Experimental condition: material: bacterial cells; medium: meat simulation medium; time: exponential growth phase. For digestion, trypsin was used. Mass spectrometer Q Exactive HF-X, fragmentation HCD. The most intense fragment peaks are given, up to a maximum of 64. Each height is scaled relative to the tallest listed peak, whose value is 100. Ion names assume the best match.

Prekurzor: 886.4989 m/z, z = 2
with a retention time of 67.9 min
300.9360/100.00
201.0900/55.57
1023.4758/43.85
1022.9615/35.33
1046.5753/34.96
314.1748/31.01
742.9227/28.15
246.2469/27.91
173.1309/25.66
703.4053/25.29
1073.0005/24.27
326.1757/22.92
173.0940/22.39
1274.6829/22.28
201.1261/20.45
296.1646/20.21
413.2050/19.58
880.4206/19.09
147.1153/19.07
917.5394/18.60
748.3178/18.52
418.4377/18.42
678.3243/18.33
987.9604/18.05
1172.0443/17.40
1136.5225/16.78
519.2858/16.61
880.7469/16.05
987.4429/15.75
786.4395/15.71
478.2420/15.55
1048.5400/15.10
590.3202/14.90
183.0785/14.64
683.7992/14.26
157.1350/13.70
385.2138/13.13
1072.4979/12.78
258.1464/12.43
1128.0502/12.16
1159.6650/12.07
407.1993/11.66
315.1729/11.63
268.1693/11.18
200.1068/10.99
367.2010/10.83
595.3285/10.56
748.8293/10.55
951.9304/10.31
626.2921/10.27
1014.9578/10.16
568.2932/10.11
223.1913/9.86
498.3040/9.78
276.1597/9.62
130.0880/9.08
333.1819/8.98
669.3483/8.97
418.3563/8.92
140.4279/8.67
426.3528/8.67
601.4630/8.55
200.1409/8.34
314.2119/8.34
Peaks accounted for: y1 147.1153, y2 333.1819, y4 519.2858, y5 590.3202, y6 703.4053, y8 917.5394, y9 1046.5753, y10 1159.6650, y11 1274.6829, y13 2+ 742.9227, y14 2+ 786.4395, b2 201.1261, b4 385.2138, b5 498.3040, y1-NH3 130.0880, y2-H2O 315.1729, b4-H2O 367.2010, a2 173.1309, int ASV 258.1464, int PLD 326.1757, int SPLD 413.2050, int PLDIET 669.3483
Putative IDs:
* TVSPLDIETIIASVE(cam)K, probability 70%
Precursor neutral mass: 1770.983 Da